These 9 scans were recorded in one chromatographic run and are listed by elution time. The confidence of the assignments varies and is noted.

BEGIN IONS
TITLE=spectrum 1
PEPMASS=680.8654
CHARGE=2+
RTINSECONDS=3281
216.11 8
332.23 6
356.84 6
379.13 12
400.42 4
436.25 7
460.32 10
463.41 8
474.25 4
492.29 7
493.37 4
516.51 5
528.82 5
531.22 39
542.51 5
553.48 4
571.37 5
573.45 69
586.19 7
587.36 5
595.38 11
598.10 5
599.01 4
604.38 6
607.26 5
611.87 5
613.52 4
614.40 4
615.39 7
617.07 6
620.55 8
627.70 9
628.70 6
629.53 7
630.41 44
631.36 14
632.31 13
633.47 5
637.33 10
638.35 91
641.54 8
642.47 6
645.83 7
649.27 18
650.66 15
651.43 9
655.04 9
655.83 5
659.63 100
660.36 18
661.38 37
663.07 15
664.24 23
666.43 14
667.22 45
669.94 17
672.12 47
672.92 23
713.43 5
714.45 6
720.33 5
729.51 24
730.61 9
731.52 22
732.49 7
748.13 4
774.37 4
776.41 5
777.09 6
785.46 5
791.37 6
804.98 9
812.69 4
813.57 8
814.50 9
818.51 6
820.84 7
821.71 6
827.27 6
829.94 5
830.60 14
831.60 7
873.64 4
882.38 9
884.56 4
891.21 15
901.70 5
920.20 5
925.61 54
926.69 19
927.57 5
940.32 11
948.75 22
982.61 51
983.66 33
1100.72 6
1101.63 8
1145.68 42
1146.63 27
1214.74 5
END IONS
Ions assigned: nothing assigned
Possible identities: no reliable match

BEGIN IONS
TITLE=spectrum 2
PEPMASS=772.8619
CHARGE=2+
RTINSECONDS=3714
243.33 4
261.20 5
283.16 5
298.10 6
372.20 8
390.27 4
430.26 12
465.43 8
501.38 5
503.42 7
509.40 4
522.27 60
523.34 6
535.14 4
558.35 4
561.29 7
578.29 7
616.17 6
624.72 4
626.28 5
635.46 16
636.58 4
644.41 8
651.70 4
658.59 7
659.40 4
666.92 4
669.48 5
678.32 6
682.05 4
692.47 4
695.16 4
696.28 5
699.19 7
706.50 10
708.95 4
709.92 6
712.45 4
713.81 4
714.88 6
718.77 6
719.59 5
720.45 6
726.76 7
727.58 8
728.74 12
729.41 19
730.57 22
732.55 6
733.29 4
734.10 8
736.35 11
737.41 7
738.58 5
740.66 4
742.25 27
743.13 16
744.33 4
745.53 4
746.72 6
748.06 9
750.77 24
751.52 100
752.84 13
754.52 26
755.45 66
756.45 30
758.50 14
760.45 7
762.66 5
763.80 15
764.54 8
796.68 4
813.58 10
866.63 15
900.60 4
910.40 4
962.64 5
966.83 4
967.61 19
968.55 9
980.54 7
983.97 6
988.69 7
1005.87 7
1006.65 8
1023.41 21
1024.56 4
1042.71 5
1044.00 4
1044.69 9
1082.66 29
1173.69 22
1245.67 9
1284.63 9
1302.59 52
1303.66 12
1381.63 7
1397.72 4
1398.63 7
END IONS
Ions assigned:
261.20	y2
283.16	b3-NH3
390.27	y3-H2O
465.43	y4
522.27	y5
523.34	y5 isotope
561.29	b5-NH3
578.29	b5
635.46	y6
636.58	y6 isotope
706.50	y7
763.80	parent-H2O 2+
866.63	y8
910.40	b8
967.61	y9
968.55	y9 isotope
1006.65	b9-NH3
1023.41	b9
1024.56	b9 isotope
1082.66	y10
1245.67	y11
1284.63	b12
1302.59	y12
1303.66	y12 isotope
1381.63	b13-NH3
1398.63	b13
Possible identities: {"[Carbamyl]-AKGYDTC[Carbamidomethyl]AIGGFNK": "50%", "AK[Carbamyl]GYDTC[Carbamidomethyl]AIGGFNK": "35%"}
The doubt is over which residue is modified.

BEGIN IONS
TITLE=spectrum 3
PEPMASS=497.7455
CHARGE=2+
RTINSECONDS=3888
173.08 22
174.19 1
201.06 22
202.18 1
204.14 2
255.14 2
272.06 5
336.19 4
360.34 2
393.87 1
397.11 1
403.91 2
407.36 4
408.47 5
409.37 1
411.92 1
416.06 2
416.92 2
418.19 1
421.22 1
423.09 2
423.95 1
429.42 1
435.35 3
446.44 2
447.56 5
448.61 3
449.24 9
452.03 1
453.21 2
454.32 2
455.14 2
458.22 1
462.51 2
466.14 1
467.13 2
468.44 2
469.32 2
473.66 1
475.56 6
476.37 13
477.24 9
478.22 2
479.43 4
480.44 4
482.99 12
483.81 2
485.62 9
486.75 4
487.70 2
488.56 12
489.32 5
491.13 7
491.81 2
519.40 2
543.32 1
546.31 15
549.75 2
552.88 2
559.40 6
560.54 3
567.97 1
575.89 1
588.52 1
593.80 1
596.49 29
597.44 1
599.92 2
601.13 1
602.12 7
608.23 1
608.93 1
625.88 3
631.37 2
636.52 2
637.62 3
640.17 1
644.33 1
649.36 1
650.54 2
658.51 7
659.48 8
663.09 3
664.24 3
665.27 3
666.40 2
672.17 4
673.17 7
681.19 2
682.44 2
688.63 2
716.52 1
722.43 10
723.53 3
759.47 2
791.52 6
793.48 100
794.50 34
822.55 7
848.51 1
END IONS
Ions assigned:
173.08	b1
336.19	b2
360.34	y4
449.24	b3
488.56	parent-H2O 2+
546.31	y6
659.48	y7
791.52	b7
822.55	y8
Possible identities: {"[Carbamyl]-EYLGEGVGK": "40%"}

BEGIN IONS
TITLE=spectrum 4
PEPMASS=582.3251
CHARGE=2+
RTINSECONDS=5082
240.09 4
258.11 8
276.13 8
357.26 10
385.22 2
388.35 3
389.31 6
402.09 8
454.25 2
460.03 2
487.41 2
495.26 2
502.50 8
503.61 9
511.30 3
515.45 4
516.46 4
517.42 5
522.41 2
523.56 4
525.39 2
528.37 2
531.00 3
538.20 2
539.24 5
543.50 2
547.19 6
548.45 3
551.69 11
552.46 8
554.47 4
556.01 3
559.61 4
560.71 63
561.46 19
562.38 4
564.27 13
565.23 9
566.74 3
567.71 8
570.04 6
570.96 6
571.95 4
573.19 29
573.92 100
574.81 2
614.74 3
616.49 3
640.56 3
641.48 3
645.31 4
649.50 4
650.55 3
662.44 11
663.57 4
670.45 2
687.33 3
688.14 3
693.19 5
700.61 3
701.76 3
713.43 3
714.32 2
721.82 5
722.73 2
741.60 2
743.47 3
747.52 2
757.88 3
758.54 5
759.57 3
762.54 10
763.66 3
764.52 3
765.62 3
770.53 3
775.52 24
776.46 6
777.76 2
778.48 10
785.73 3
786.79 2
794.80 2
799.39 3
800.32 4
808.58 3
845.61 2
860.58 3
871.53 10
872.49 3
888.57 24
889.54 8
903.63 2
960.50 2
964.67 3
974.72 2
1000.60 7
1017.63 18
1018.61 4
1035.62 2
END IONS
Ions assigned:
276.13	y2
385.22	b3-NH3
389.31	y3
573.19	parent-H2O 2+
649.50	y5
662.44	b5
663.57	b5 isotope
762.54	y6
763.66	y6 isotope
775.52	b6
776.46	b6 isotope
871.53	b7-NH3
872.49	b7-NH3 isotope
888.57	b7
889.54	b7 isotope
964.67	y8
1000.60	b8-NH3
1017.63	b8
1018.61	b8 isotope
Possible identities: {"[Carbamyl]-RSDIFLIEK": "80%"}

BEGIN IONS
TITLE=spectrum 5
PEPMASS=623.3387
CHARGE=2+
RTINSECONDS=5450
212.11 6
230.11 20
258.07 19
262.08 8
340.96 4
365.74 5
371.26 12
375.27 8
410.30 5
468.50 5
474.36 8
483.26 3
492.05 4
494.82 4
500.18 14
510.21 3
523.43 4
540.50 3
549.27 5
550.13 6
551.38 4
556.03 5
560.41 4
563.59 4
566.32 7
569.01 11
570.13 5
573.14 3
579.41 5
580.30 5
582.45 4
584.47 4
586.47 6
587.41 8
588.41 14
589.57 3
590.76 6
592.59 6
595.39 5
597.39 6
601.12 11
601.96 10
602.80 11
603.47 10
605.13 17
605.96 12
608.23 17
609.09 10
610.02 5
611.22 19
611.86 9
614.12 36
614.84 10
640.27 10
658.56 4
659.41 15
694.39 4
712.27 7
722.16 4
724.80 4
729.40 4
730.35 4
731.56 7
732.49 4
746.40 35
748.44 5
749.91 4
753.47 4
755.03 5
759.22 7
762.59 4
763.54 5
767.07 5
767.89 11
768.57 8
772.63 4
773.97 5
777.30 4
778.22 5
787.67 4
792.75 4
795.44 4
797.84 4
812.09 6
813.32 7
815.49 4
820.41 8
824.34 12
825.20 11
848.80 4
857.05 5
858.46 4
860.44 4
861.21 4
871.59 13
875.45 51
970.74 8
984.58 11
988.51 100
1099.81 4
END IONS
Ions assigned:
230.11	a2
258.07	b2
262.08	y2
371.26	b3
375.27	y3
474.36	y4
500.18	b4
587.41	b5
588.41	y5
589.57	y5 isotope
614.12	parent-H2O 2+
640.27	b6-H2O
659.41	y6
729.40	y7-NH3
746.40	y7
858.46	y8-NH3
871.59	b8
875.45	y8
984.58	b9
988.51	y9
Possible identities: {"[Carbamidomethyl]-SLLESANVLDK": "60%"}

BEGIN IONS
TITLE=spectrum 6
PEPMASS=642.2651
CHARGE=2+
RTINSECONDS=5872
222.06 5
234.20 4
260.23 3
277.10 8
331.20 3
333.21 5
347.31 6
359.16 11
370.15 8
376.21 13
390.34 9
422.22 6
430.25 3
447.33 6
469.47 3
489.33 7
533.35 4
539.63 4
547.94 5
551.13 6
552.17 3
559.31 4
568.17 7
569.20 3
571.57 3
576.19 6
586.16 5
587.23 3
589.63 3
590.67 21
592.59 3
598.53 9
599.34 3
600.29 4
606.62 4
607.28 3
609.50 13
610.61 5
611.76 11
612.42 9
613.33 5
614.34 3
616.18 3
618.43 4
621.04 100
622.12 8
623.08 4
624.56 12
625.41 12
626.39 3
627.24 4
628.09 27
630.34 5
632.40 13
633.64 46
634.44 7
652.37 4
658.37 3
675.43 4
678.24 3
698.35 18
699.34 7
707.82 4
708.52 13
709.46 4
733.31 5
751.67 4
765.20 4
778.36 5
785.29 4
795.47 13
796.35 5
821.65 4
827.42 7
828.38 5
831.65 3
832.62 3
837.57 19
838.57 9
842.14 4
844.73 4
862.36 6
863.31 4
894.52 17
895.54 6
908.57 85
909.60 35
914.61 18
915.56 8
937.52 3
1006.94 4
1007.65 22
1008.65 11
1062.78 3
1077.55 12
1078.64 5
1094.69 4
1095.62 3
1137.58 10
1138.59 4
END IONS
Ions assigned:
260.23	y2-H2O
370.15	b2
422.22	y4
533.35	y5-H2O
633.64	parent-H2O 2+
698.35	y6
699.34	y6 isotope
733.31	b5
827.42	y7
828.38	y7 isotope
862.36	b6
914.61	y8
915.56	y8 isotope
1077.55	y9
1078.64	y9 isotope
1137.58	b9
1138.59	b9 isotope
Possible identities: {"[Carbamyl]-YYSEFESGMK": "40%"}

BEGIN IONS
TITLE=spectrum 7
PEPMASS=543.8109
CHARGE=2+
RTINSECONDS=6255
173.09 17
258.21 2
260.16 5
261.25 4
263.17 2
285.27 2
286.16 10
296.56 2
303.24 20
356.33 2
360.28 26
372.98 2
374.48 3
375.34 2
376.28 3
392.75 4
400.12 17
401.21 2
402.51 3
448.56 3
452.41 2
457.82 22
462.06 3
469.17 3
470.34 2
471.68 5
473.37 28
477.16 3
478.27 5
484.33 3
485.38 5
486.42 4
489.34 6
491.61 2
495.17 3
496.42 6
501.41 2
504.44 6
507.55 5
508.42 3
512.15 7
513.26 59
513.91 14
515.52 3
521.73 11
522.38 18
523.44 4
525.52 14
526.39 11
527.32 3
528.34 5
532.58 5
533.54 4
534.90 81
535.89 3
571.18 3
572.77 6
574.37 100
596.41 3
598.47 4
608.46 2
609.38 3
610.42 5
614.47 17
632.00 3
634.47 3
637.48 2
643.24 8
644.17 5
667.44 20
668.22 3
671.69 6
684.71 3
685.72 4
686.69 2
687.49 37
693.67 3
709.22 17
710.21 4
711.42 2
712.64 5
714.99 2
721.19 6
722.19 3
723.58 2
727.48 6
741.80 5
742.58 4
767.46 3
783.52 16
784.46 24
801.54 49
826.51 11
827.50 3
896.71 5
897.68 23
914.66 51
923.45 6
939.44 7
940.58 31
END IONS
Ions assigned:
173.09	b1
258.21	a2
285.27	y3-H2O
286.16	b2
303.24	y3
360.28	y4
400.12	b3
401.21	b3 isotope
457.82	y9 2+
473.37	y5
485.38	a4
513.26	b4
534.90	parent-H2O 2+
574.37	y6
596.41	b5-H2O
614.47	b5
687.49	y7
727.48	b6
767.46	b7-NH3
783.52	y8-H2O
784.46	b7
801.54	y8
897.68	y9-NH3
914.66	y9
940.58	b9
Possible identities: {"[Carbamyl]-ELNLTLGGVK": "90%"}
Calculated mass: 1085.6081 Da; Mass error: -0.8 ppm; Intensity explained: 64%; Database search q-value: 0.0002

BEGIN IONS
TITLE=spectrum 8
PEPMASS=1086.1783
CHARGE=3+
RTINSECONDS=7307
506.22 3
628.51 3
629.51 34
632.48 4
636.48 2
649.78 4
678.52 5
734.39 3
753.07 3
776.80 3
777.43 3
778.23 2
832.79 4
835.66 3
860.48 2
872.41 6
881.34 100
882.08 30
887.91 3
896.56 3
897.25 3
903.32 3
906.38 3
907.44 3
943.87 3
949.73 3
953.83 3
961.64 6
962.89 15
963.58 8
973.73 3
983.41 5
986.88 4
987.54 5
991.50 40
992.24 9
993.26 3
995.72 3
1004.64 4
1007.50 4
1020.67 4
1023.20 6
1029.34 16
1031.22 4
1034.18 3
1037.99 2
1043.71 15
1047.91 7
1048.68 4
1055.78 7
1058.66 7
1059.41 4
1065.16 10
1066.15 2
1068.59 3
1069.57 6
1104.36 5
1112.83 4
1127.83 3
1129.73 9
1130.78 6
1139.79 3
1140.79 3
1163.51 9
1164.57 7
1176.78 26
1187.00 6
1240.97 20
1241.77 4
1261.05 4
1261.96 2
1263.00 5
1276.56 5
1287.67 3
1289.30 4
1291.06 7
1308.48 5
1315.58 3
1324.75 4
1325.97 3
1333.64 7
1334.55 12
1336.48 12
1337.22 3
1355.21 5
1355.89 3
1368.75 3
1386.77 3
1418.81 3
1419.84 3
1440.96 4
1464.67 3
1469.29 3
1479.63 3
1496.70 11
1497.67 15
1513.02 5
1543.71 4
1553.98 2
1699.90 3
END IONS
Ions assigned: nothing assigned
Possible identities: unidentified

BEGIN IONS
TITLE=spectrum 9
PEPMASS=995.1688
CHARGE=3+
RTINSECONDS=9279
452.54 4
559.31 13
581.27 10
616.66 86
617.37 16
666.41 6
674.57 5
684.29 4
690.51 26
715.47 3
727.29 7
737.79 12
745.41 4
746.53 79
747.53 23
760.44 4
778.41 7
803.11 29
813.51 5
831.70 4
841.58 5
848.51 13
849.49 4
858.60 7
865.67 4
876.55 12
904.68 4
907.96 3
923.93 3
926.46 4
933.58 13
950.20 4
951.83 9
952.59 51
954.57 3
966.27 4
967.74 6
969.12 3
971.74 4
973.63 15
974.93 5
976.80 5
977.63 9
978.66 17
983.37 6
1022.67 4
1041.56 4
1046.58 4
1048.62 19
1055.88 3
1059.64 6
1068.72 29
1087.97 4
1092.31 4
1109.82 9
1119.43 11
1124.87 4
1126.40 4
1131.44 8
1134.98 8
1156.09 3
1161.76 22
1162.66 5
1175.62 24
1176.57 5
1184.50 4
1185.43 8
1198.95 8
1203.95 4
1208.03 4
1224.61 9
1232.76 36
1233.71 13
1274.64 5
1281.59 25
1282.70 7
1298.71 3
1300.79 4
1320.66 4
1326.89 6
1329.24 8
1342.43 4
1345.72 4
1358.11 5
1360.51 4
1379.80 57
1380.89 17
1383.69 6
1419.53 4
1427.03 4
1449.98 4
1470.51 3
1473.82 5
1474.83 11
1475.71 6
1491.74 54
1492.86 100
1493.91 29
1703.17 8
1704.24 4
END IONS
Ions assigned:
559.31	y5
581.27	b10 2+
616.66	b11 2+
666.41	b6-NH3
690.51	b12 2+
746.53	y14 2+
803.11	y15 2+
848.51	y8
849.49	y8 isotope
876.55	y16 2+
933.58	b8
1048.62	b9
1068.72	b19 2+
1119.43	b20 2+
1161.76	b10
1162.66	b10 isotope
1175.62	b21-H2O 2+
1224.61	y11
1232.76	b11
1233.71	b11 isotope
1281.59	y12
1282.70	y12 isotope
1329.24	y24 2+
1379.80	b12
1380.89	b12 isotope
1474.83	b13-H2O
1475.71	b13-H2O isotope
1491.74	y14
1492.86	b13
1493.91	b13 isotope
1703.17	b15
1704.24	b15 isotope
Possible identities: {"[Carbamyl]-LIGELNHIDLAFLPIGDNFTMGPEDAK": "70%"}

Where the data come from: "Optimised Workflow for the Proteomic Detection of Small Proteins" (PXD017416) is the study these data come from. The sample was taken from Bacillus subtilis subsp. subtilis str. 168. Recorded for this sample: strain: 168 trp+; material: cells; extract: Lys-C digest; method: LTQ Orbitrap Elite, CID. These are CID spectra. Fragments were measured at unit resolution, so match them within 0.5 m/z.